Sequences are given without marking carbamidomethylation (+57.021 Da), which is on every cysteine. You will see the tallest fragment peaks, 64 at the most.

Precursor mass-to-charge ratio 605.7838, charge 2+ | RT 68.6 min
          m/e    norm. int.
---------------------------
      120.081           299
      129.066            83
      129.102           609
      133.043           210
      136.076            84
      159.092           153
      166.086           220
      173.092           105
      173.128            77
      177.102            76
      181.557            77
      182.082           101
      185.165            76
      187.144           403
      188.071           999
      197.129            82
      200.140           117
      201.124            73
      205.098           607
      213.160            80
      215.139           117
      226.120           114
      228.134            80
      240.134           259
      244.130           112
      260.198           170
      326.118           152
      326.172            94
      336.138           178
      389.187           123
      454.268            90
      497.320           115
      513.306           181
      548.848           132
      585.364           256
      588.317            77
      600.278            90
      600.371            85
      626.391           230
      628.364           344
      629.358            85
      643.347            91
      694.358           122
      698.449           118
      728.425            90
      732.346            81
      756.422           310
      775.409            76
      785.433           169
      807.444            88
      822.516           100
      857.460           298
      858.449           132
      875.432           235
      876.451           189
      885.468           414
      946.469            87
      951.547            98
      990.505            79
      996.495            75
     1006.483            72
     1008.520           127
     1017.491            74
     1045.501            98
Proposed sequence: MTNKLDTAMW
Match probability: 0.75
Close rivals: none found
Neutral mass: 1209.553 Da
What each peak is: y1 (205.10); b8 (875.43); y2 (336.14); immonium W (159.09); b5 (588.32)

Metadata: The sample was prepared from Homo sapiens. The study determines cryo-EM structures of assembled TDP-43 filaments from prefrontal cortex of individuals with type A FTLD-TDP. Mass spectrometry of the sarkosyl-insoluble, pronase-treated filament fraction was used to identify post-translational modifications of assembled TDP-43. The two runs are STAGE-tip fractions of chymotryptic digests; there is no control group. enzyme=chymotrypsin. Spectra were acquired by HCD fragmentation; the instrument was Orbitrap Eclipse.